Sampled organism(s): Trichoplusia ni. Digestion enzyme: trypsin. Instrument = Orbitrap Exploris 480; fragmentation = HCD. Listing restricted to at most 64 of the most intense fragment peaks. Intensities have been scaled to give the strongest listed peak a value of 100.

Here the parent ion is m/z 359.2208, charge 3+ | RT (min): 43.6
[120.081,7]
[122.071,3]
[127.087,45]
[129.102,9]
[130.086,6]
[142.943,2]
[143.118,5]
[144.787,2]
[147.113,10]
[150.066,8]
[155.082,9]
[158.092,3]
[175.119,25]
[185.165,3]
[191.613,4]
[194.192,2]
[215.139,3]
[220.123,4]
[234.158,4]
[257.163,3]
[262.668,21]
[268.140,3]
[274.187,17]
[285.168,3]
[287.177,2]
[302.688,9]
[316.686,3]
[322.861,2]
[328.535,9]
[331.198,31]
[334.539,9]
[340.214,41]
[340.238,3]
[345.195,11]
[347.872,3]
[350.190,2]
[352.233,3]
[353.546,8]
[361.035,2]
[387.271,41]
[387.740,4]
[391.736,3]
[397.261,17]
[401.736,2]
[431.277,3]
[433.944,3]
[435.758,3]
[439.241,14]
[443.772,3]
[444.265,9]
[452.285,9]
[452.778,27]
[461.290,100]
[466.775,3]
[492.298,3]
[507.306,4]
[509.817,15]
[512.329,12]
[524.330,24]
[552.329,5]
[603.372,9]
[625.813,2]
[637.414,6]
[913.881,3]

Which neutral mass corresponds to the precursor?
1074.641 Da, calculated as (m/z − 1.00728) × 3.

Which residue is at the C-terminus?
Arginine [R].

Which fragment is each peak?
y1 175.119; y2 274.187; y3 387.271; y4 524.330; y4(2+) 262.668; y5 637.414; y6(2+) 397.261; y7(2+) 461.290; y8(2+) 509.817; y8(3+) 340.214; b2 155.082; b4 439.241; b4(2+) 220.123; b5 552.329; b6(2+) 345.195; b7(2+) 401.736; y1-NH3 158.092; y2-NH3 257.163; y4-NH3 507.306; y7-NH3(2+) 452.778; a2 127.087; p-NH3(3+) 353.546; int. QR 285.168

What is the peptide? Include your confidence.
  GPQRIHLVR [firm, 99%]